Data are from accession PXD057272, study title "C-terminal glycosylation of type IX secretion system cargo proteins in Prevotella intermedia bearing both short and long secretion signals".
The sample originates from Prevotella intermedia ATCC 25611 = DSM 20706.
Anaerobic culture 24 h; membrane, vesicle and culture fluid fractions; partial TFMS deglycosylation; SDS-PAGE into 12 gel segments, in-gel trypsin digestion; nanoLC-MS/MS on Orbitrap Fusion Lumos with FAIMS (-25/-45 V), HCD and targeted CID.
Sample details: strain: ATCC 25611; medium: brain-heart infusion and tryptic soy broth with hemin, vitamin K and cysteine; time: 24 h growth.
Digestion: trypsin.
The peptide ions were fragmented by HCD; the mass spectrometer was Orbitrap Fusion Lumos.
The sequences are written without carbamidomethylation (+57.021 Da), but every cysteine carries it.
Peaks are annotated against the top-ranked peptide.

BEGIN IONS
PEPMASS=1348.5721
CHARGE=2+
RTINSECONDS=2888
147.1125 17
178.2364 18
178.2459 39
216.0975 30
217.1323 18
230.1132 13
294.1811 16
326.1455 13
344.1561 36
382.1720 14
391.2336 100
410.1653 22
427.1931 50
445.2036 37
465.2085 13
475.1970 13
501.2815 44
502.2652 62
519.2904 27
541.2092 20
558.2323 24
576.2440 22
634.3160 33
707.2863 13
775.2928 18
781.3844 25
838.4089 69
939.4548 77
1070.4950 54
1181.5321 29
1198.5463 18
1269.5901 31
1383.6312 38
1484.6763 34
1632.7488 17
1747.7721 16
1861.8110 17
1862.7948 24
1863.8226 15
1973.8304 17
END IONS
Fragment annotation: y3 (391.23), y8 (939.45), y7 (838.41), y4-17 (502.27), y9 (1070.50), b4-18 (427.19), y4-18 (501.28), y12 (1383.63), b4 (445.20), b3 (344.16), y13 (1484.68), y5 (634.32), y11 (1269.59), b2 (216.10), y10-17 (1181.53), y4 (519.29), y6 (781.38), b5-18 (558.23), b5 (576.24), y10 (1198.55), y16 (1861.81), y1 (147.11), y2 (294.18), int QT (230.11), b3-18 (326.15), b6 (707.29), int NQTM (475.20)
Top candidate: TNQTMMQDDFTNAQMTGFDQPFK
Confidence in the match: almost certain, 99%
Competing matches: n/a
PTMs: none
Calculated monoisotopic mass: 2695.1353 Da
Precursor error: -2.1 ppm
Matched intensity: 79%
Cleavages seen: 19 of 22
Stretches of unproven order: T1-N2, D8-F10